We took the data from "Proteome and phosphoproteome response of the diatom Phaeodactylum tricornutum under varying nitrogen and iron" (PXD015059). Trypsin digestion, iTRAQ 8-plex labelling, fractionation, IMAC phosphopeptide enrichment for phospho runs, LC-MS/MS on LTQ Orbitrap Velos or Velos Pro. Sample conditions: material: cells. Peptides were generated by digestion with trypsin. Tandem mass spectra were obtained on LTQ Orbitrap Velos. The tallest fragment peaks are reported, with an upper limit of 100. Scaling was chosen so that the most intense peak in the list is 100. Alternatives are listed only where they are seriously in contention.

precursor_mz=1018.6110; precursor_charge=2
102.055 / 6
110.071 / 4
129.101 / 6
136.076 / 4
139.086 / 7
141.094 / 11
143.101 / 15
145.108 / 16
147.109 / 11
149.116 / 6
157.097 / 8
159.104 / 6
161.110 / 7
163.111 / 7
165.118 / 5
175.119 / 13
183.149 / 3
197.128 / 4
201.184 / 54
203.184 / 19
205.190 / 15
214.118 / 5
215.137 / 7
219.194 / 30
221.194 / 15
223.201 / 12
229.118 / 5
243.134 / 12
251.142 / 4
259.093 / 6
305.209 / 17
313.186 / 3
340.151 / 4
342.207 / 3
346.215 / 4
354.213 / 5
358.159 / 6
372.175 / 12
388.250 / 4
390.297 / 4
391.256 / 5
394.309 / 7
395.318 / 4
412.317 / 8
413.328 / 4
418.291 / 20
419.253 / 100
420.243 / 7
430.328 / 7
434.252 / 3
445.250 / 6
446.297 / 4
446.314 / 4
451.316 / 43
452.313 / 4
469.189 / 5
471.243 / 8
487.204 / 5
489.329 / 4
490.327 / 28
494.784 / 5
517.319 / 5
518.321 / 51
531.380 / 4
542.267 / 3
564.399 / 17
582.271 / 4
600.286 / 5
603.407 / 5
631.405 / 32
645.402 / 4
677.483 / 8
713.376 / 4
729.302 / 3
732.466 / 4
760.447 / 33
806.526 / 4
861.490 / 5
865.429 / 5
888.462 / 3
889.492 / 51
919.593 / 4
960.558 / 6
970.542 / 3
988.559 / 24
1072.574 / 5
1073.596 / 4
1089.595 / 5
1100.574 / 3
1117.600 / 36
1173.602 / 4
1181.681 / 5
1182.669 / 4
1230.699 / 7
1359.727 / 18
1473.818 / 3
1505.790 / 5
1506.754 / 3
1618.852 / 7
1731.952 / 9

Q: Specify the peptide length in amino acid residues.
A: A total of 12 residues.

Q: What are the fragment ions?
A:
451.32 y1
564.40 y2
677.48 y3
806.53 y4
419.25 b1
518.32 b2
631.41 b3
760.45 b4
889.49 b5
988.56 b6
1117.60 b7
1359.73 b9
970.54 b6-H2O
1100.57 b7-NH3
391.26 a1
490.33 a2
603.41 a3
861.49 a5
960.56 a6
215.14 int LE-CO
229.12 int EV
243.13 int LE
259.09 int EE
340.15 int EEV-H2O
358.16 int EEV
372.18 int LEE
471.24 int VLEE
487.20 int EEVE
102.06 imm. E
305.21 whole tag

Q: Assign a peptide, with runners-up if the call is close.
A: [iTRAQ8plex]-NVLEEVEIEIIK[iTRAQ8plex] (confidence 0.99)

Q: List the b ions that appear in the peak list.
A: b1, b2, b3, b4, b5, b6, b7 and b9.